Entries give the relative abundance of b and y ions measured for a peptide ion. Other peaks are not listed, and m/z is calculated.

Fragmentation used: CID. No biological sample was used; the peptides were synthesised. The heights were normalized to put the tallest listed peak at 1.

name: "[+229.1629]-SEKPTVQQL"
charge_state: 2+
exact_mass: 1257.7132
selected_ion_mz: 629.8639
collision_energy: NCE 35
peak_mz: [260.160,317.202,386.724,388.219,436.258,446.245,487.287,500.287,564.317,574.340,588.335,685.388,772.440,813.483,871.509,999.567]
rel: [0.09,0.03,0.01,0.09,0.03,0.04,0.05,0.16,1.00,0.75,0.02,0.60,0.07,0.01,0.54,0.42]
assignment: ["y2+","b1+","b5++","y3+","b6++","b2+","y4+","b7++","b8++","b3+","y5+","y6+","b5+","y7+","b6+","b7+"]

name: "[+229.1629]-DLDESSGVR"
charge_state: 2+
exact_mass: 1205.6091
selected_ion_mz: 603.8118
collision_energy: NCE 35
peak_mz: [175.119,274.187,331.209,345.197,418.241,458.281,505.273,573.308,634.315,702.351,749.342,789.383,862.427,876.415,933.436,1032.505]
rel: [0.04,0.01,0.02,0.23,0.03,0.13,0.37,1.00,0.85,0.32,0.09,0.09,0.22,0.07,0.27,0.17]
assignment: ["y1+","y2+","y3+","b1+","y4+","b2+","y5+","b3+","y6+","b4+","y7+","b5+","y8+","b6+","b7+","b8+"]

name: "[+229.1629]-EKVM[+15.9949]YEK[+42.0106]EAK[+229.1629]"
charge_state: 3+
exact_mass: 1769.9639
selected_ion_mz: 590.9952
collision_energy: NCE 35
peak_mz: [188.642,293.692,359.213,367.209,373.734,376.276,438.255,447.313,448.741,487.308,513.262,519.787,576.355,593.305,598.315,642.839,662.836,698.355,706.886,733.412,746.461,875.504,896.475,1025.517,1038.567]
rel: [0.01,0.04,0.05,0.04,0.21,0.88,0.07,1.00,0.27,0.09,0.22,0.25,0.94,0.01,0.42,0.09,0.59,0.69,0.02,0.14,0.44,0.18,0.09,0.16,0.03]
assignment: ["y1++","b3++","b1+","b4++","y4++","y1+","y5++","y2+","b5++","b2+","b6++","y6++","y3+","y7++","b7++","y8++","b8++","b9++","y9++","b4+","y4+","y5+","b5+","b6+","y6+"]

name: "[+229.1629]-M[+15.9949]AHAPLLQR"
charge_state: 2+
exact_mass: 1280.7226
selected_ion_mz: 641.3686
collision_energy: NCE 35
peak_mz: [626.398,697.436,834.494,905.532]
rel: [1.00,0.50,0.50,0.50]
assignment: ["y5+","y6+","y7+","y8+"]

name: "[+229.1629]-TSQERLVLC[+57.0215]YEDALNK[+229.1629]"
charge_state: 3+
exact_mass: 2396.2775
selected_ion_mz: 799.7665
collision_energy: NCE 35
peak_mz: [331.218,376.276,416.230,418.250,472.772,490.319,522.306,546.308,578.848,603.403,621.305,658.863,674.440,675.351,677.847,727.382,740.395,783.924,789.467,804.916,831.452,861.974,897.948,918.509,926.495,944.536,954.490,990.525,1011.512,1034.041,1043.605,1081.573,1156.689,1241.603,1316.719,1354.687,1453.756,1479.783,1566.840,1608.825,1723.852,1907.973]
rel: [0.02,0.13,0.05,0.01,0.04,0.26,0.06,0.04,0.10,0.18,0.01,0.13,0.64,0.24,0.01,0.04,0.13,0.05,0.16,0.06,0.01,1.00,0.38,0.10,0.02,0.05,0.22,0.03,0.18,0.11,0.05,0.08,0.04,0.04,0.01,0.03,0.01,0.01,0.04,0.01,0.03,0.01]
assignment: ["b1+","y1+","b5++","b2+","b6++","y2+","b7++","b3+","b8++","y3+","y8++","b9++","y4+","b4+","y9++","y10++","b10++","y11++","y5+","b11++","b5+","y12++","b13++","y6+","y13++","b6+","b14++","y14++","b15++","y15++","b7+","y7+","b8+","y8+","b9+","y9+","y10+","b10+","y11+","b11+","b12+","b14+"]

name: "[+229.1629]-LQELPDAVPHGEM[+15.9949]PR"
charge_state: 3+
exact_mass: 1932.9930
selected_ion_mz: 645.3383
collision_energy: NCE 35
peak_mz: [272.172,343.254,371.669,419.207,420.195,469.729,471.313,505.248,548.250,600.355,605.271,665.372,667.830,693.883,713.440,732.351,742.330,758.404,796.380,831.922,839.383,880.448,925.519,938.451,996.556,1095.625,1221.568]
rel: [0.01,0.02,0.18,0.04,1.00,0.03,0.02,0.22,0.05,0.15,0.26,0.05,0.05,0.01,0.62,0.01,0.11,0.04,0.01,0.05,0.95,0.03,0.37,0.02,0.35,0.60,0.02]
assignment: ["y2+","b1+","y6++","y3+","y7++","y8++","b2+","y9++","y4+","b3+","y5+","b10++","y12++","b11++","b4+","y13++","y6+","b12++","y14++","b13++","y7+","b14++","b6+","y8+","b7+","b8+","y11+"]

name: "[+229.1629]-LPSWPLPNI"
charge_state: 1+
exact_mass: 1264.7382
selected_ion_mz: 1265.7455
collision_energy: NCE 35
peak_mz: [440.307,527.339,553.334,713.418,739.414,810.471,923.555,1134.651]
rel: [0.01,0.06,0.19,0.37,0.08,0.04,1.00,0.11]
assignment: ["b2+","b3+","y5+","b4+","y6+","b5+","b6+","b8+"]

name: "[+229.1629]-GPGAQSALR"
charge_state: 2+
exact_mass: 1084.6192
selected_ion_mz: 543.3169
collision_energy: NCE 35
peak_mz: [175.119,287.192,288.203,359.240,384.244,400.225,441.266,446.272,512.303,574.331,640.362,645.368,702.389,727.394,798.431,799.442,911.515]
rel: [0.33,0.37,0.07,0.06,0.03,0.08,0.18,0.11,0.64,0.07,0.38,0.07,0.08,0.30,0.95,1.00,0.74]
assignment: ["y1+","b1+","y2+","y3+","b2+","y8++","b3+","y4+","b4+","y5+","b5+","y6+","y7+","b6+","b7+","y8+","b8+"]

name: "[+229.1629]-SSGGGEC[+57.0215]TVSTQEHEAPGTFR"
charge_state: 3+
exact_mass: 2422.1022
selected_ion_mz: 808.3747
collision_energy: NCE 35
peak_mz: [240.632,317.202,322.187,404.234,423.235,457.728,461.256,480.257,518.277,522.249,575.299,577.309,586.278,636.802,648.346,680.318,704.341,729.852,777.389,780.376,823.868,860.391,864.372,888.389,914.448,923.907,924.913,953.423,965.420,972.434,981.934,1000.945,1010.445,1043.490,1051.468,1053.961,1064.488,1125.003,1151.520,1171.549,1252.568,1272.597,1359.629,1380.626,1458.697,1509.669]
rel: [0.04,0.05,0.02,0.02,0.01,0.13,0.06,0.04,0.15,0.02,0.06,0.69,0.03,0.11,0.55,0.10,0.26,0.10,0.63,0.18,0.16,0.07,0.12,1.00,0.44,0.91,0.10,0.04,0.14,0.03,0.03,0.03,0.05,0.20,0.03,0.02,0.26,0.06,0.10,0.12,0.05,0.06,0.19,0.04,0.09,0.18]
assignment: ["y4++","b1+","y2+","b2+","y3+","y8++","b3+","y4+","b4+","y9++","b5+","y5+","y10++","y11++","y6+","y12++","b6+","y13++","y7+","y14++","b14++","y15++","b7+","b15++","y8+","b16++","y16++","y17++","b8+","b17++","y18++","b18++","y19++","y9+","b19++","y20++","b9+","b20++","b10+","y10+","b11+","y11+","y12+","b12+","y13+","b13+"]

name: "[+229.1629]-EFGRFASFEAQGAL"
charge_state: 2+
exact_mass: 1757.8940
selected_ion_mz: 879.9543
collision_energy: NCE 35
peak_mz: [359.213,506.281,512.774,563.303,586.309,588.299,650.830,686.348,700.852,719.404,735.367,750.378,778.888,814.407,822.399,937.509,1024.541,1171.610,1196.606,1253.627,1300.652,1371.689,1400.696,1499.748]
rel: [0.05,0.03,0.02,0.04,0.08,0.01,0.34,0.18,0.03,0.06,0.03,0.75,1.00,0.86,0.05,0.06,0.05,0.04,0.02,0.03,0.09,0.11,0.09,0.02]
assignment: ["b1+","b2+","b7++","b3+","b8++","y6+","b9++","b10++","y13++","b4+","y7+","b11++","b12++","b13++","y8+","b6+","b7+","b8+","y11+","y12+","b9+","b10+","y13+","b11+"]